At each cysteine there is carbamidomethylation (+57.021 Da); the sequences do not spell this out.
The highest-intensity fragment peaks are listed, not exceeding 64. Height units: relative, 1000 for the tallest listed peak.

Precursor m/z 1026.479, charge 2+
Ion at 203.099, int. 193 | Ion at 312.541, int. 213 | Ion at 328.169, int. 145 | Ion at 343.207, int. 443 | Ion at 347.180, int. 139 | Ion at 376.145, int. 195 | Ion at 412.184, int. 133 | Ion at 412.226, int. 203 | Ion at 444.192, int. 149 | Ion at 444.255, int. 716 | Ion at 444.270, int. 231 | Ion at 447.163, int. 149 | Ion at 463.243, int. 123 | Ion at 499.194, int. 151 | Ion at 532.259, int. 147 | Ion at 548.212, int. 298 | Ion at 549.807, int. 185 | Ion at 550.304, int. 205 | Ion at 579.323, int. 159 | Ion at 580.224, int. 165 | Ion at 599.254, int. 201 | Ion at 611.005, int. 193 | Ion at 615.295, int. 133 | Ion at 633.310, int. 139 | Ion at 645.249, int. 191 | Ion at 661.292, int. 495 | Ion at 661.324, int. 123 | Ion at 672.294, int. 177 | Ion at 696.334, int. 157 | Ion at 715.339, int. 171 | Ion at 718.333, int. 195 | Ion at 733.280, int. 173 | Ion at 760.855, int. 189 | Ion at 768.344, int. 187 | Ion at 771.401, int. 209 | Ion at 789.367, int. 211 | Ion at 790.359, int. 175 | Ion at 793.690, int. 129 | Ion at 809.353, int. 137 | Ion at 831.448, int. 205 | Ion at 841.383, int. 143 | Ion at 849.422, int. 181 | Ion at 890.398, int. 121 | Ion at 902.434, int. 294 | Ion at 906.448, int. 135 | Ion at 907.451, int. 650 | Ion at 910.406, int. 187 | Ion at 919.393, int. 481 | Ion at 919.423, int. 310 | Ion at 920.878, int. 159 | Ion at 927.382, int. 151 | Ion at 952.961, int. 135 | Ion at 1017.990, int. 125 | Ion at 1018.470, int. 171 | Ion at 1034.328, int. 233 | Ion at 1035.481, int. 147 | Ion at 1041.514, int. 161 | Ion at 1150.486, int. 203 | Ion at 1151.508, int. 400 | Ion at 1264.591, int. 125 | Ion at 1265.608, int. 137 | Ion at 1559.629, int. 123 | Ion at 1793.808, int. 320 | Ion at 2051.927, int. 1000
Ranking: {"LTMWEQLDEGNQYTPAR": "99%"}
Molecular formula: C89H134N24O30S; Monoisotopic mass: 2050.9418 Da; Share of listed intensity explained: 29%; Bond coverage: 10 of 16; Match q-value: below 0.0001; From protein: Uncharacterized protein C119.09c (SPBC119.09c, O42901); Protein's organism: Schizosaccharomyces pombe; Neutral mass: 2050.943 Da; Order taken from the database: L1-T2, M3-W4, N11-Y13, P15-R17
Labelled peaks: 343.207 [y3]; 444.255 [y4]; 849.422 [y7]; 906.448 [y8]; 1035.481 [y9]; 696.334 [y12^2]; 760.855 [y13^2]; 919.423 [y15^2]; 532.259 [b4]; 661.292 [b5]; 789.367 [b6]; 902.434 [b7]; 1018.470 [y9-NH3]; 910.406 [y15-H2O^2]; 328.169 [b3-H2O]; 633.310 [a5]

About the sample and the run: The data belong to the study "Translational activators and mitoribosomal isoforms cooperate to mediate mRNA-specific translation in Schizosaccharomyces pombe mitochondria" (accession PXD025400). The sample was taken from Schizosaccharomyces pombe 927. Sample conditions: material: mitochondria; extract: anti-cMyc immunoprecipitate. Cleavage enzyme: trypsin. Spectrometer: timsTOF Pro.